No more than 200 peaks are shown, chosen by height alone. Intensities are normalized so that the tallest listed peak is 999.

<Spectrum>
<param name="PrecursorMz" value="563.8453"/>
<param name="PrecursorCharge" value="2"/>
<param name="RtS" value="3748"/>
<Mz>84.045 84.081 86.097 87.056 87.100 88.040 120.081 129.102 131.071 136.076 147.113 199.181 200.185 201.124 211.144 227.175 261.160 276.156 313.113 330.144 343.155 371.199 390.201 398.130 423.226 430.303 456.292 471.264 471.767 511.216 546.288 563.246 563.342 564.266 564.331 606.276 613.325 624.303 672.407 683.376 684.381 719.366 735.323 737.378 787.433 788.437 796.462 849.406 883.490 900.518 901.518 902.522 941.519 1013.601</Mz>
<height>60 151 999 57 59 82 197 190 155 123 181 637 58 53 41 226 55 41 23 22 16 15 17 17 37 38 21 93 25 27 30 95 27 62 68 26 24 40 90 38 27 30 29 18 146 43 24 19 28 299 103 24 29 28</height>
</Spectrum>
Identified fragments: y1 +K (147.113), y4 +GLI (430.303), y7 +NGA (672.407), y8 +D (787.433), y9 +L (900.518), y10 +I (1013.601), b2 +LI (227.175), y1-H2O (129.102), y9-NH3 (883.490), b8-NH3 (737.378), a2 (199.181), imm(K-NH3) (84.081), imm(L/I) (86.097), imm(N) (87.056), imm(D) (88.040), imm(L/I) M+1 (87.100), a2 M+1 (200.185), y8 M+1 (788.437), y9 M+1 (901.518), y9 M+2 (902.522)
Proposed peptide: LILDNGAGLIK
Match confidence: 99%
Lower-ranked matches: none found
Mods: none
Calculated monoisotopic mass: 1125.6758 Da
Precursor error: +0.3 ppm
Bond coverage: 6 of 10
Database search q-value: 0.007
Measured neutral mass: 1125.676 Da

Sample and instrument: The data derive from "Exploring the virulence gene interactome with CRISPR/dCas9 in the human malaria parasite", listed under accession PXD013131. This one is from Plasmodium falciparum 3D7. Experimental condition: strain: 3D7. Enzyme: trypsin. Spectra were acquired by HCD fragmentation; the instrument was Q Exactive HF-X.